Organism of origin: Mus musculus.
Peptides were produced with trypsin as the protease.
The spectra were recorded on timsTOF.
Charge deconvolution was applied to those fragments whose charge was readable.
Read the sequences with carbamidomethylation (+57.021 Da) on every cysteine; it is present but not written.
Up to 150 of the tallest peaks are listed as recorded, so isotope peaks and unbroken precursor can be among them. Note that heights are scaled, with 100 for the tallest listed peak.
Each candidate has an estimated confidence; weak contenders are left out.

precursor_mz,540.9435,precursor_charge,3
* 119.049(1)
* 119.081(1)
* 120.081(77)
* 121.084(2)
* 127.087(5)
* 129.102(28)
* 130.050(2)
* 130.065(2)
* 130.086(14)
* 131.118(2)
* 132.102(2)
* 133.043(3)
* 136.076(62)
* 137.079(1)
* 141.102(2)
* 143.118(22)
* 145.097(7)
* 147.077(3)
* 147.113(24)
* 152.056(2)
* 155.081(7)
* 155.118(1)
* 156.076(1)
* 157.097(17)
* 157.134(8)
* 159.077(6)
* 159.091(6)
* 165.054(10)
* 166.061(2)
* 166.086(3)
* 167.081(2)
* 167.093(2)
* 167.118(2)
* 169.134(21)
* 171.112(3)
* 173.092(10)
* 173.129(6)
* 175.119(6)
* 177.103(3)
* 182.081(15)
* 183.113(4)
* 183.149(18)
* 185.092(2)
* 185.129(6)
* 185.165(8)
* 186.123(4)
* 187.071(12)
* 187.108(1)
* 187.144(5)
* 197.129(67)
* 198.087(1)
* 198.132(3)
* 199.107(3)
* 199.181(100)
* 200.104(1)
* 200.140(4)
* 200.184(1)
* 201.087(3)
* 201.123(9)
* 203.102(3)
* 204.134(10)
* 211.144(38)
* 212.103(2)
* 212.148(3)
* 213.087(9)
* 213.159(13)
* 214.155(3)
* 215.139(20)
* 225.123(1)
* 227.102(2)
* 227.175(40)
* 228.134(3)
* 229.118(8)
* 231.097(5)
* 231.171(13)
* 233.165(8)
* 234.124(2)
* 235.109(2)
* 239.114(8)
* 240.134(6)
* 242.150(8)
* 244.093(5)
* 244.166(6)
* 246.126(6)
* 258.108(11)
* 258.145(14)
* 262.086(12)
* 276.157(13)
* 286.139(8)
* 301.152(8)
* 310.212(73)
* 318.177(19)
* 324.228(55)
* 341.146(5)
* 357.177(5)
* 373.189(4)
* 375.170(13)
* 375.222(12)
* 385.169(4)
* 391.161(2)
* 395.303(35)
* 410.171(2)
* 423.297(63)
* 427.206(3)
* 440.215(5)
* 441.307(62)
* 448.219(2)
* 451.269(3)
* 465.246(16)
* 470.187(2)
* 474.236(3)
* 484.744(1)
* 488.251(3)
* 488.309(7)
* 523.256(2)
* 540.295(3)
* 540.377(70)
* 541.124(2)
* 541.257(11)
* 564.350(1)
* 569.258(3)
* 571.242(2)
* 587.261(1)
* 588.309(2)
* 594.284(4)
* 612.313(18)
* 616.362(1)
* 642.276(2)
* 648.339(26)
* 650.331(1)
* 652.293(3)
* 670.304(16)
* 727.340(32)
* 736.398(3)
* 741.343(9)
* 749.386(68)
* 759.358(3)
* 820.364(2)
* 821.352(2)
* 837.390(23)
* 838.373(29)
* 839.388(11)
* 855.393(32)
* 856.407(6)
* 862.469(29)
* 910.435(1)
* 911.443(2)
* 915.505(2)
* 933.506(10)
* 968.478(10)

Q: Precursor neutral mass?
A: The m/z less the proton mass (1.00728), all multiplied by 3, is 1619.809 Da.

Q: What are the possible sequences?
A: VGEATETALTCLVEK (confident, 99%)

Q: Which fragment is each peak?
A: 147.113 [y1], 276.157 [y2], 375.222 [y3], 488.309 [y4], 648.339 [y5], 749.386 [y6], 862.469 [y7], 933.506 [y8], 157.097 [b2], 286.139 [b3], 357.177 [b4], 587.261 [b6], 759.358 [b8], 130.086 [y1-NH3], 440.215 [b5-H2O], 569.258 [b6-H2O], 670.304 [b7-H2O], 741.343 [b8-H2O], 129.102 [a2], 258.145 [a3], 133.043 [immonium C(cam)]

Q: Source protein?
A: Sarcoplasmic/endoplasmic reticulum calcium ATPase 2 (Atp2a2, O55143), residues 437 to 451 (other genes whose proteins hold it: 1).